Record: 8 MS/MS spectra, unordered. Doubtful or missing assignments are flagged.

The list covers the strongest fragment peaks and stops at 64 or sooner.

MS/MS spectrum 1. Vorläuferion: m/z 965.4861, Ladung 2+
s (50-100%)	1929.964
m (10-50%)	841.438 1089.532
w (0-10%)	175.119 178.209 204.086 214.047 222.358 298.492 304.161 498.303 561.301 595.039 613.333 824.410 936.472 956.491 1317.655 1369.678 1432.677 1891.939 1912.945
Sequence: RIIDDLDHYIDKEER
How sure: 90%
Backbone bonds with an ion: 6 of 14
Assigned peaks: y1 at 175.119 | y2 at 304.161 | y4 at 561.301 | y8 at 1089.532 | y10 at 1317.655 | y11 at 1432.677 | b4 at 498.303 | b5 at 613.333 | b7 at 841.438 | b11 at 1369.678 | b7-NH3 at 824.410 | parent-H2O^2 at 956.491 | parent at 1929.964

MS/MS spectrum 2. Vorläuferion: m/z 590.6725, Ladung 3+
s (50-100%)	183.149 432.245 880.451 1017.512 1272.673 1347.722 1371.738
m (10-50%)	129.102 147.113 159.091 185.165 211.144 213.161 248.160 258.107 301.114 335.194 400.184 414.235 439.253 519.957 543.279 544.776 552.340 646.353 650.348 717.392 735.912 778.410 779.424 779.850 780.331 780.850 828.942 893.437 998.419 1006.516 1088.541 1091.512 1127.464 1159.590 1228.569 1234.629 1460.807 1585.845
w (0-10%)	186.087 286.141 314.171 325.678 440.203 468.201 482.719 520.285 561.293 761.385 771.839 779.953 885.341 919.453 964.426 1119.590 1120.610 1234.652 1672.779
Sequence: LVPLIDILDQPDKYK
How sure: 99%
Backbone bonds with an ion: 10 of 14
Assigned peaks: y1 at 147.113 | y5 at 650.348 | y5^2 at 325.678 | y6 at 778.410 | y7 at 893.437 | y8 at 1006.516 | y9 at 1119.590 | y10 at 1234.629 | y11 at 1347.722 | y13^2 at 779.424 | y13^3 at 519.957 | b2 at 213.161 | b13 at 1460.807 | y1-H2O at 129.102 | y6-NH3 at 761.385 | a2 at 185.165

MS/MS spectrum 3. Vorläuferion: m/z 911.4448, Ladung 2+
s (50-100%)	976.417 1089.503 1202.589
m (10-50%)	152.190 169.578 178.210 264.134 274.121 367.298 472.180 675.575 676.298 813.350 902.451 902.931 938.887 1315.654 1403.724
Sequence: QYQSLILYHDEEQR
How sure: 90%
Backbone bonds with an ion: 6 of 13
Assigned peaks: y5 at 676.298 | y6 at 813.350 | y7 at 976.417 | y8 at 1089.503 | y9 at 1202.589 | y10 at 1315.654 | b2-H2O at 274.121 | a2 at 264.134 | parent-H2O^2 at 902.451 | parent-NH3^2 at 902.931

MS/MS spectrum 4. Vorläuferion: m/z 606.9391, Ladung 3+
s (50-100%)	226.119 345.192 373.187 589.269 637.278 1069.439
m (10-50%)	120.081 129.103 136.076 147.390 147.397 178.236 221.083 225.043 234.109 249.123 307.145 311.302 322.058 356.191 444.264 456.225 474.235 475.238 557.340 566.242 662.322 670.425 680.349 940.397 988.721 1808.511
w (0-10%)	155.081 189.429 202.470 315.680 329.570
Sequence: KFEQEYDEIAMQC(+57.02)K
How sure: 90%
Backbone bonds with an ion: 6 of 13
Assigned peaks: y2 at 307.145 | y4 at 566.242 | y5 at 637.278 | b5 at 662.322 | b7 at 940.397 | b8 at 1069.439 | y1-H2O at 129.103 | F immonium at 120.081 | Y immonium at 136.076

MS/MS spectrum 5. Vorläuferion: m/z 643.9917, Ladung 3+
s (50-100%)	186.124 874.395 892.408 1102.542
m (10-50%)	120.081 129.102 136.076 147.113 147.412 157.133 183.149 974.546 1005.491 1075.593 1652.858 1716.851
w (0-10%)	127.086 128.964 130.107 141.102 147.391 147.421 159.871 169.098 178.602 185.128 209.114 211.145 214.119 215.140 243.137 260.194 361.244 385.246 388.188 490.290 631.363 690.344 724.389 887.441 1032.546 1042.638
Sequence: NVDEM(+15.99)LHTGSNILETLK
How sure: 45%
Other possibilities: NVDEM(+15.99)IHTGSNILETLK (prob. 45%)
I/L variants: identical fragment masses.
Assigned peaks (top candidate): y1 at 147.113 | y2 at 260.194 | y3 at 361.244 | y4 at 490.290 | y9 at 974.546 | y10 at 1075.593 | y15 at 1716.851 | b2 at 214.119 | y1-H2O at 129.102 | a2 at 186.124 | y1-H2O M+1 at 130.107

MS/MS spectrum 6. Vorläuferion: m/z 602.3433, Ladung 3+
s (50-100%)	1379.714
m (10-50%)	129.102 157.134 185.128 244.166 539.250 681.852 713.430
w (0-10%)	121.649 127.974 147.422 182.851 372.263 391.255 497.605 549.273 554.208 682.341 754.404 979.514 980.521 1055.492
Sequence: ALIKPPDEDLNVQKPK
How sure: 90%
Backbone bonds with an ion: 7 of 15
Assigned peaks: y2 at 244.166 | y3 at 372.263 | y6 at 713.430 | y12 at 1379.714 | y13^2 at 754.404 | b2 at 185.128 | b9 at 979.514 | y1-H2O at 129.102 | y12-NH3^2 at 681.852 | a2 at 157.134 | PPDED internal at 554.208 | b9 M+1 at 980.521

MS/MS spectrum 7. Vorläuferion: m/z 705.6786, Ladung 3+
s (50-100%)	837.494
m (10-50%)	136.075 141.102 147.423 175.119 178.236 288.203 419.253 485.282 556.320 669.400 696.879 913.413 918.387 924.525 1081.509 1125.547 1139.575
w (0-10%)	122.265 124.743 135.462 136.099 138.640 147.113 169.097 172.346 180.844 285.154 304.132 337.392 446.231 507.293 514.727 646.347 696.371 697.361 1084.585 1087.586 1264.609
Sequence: VGM(+15.99)VTPSDDLC(+57.02)SPAIAVNPR
How sure: 90%
Backbone bonds with an ion: 8 of 19
Assigned peaks: y1 at 175.119 | y4 at 485.282 | y5 at 556.320 | y6 at 669.400 | y8 at 837.494 | y8^2 at 419.253 | y9 at 924.525 | b3 at 304.132 | b9 at 918.387 | PA-CO internal at 141.102 | PA internal at 169.097 | AVN internal at 285.154

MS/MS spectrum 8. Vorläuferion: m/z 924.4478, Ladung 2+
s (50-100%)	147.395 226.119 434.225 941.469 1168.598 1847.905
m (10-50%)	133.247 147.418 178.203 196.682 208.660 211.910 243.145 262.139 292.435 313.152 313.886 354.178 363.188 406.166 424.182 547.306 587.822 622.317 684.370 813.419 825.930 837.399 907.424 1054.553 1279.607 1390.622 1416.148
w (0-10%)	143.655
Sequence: (-17.03)-QSPQQQNIQEHIATDK
How sure: 99%
Backbone bonds with an ion: 10 of 15
Assigned peaks: y2 at 262.139 | y3 at 363.188 | y4 at 434.225 | y5 at 547.306 | y6 at 684.370 | y7 at 813.419 | y8 at 941.469 | y9 at 1054.553 | y10 at 1168.598 | b4 at 424.182 | b8 at 907.424 | b4-H2O at 406.166 | PQ internal at 226.119 | SPQ internal at 313.152 | PQQ internal at 354.178

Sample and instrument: Species in the dataset: Spodoptera frugiperda and Trichoplusia ni. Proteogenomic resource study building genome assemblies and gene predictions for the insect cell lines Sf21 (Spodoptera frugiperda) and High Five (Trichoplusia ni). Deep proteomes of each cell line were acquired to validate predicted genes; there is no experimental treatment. Digestion: trypsin. The software merged each recognised isotope cluster into one peak at charge 1.